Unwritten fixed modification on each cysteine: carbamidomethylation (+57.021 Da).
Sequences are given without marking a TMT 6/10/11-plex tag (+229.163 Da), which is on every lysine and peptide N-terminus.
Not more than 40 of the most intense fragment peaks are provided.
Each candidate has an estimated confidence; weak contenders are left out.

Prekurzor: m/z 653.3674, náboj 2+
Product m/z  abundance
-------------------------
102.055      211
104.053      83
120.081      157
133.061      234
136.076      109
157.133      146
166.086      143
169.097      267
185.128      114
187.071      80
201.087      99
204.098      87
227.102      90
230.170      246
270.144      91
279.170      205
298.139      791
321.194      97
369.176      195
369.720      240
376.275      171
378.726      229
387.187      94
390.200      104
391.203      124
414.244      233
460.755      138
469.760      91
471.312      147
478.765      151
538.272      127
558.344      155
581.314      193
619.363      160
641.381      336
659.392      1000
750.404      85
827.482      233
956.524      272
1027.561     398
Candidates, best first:
1. AGLSTPAEALF - very strong
Modified residues: only the fixed ones; Matched intensity: 56%; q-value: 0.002; Observed mass: 1304.720 Da; Peptide ends: one end was not made by the enzyme; Residues the ladder does not order: A1-L3, P6-A7
Assignments:
- 102.055: imm(E)
- 120.081: imm(F)
- 166.086: y1
- 230.170: whole tag
- 270.144: int TPA
- 279.170: y2
- 298.139: int PAE
- 369.176: int PAEA
- 471.312: b3
- 558.344: b4
- 641.381: b5-H2O
- 659.392: b5
- 827.482: b7
- 956.524: b8
- 1027.561: b9

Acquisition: The biological source of the sample is Oceanidesulfovibrio marinus. Sample conditions: run type: fraction series; strain: CS1; material: cells. The enzyme used for digestion was trypsin. Recorded with HCD fragmentation (instrument: Q Exactive Plus).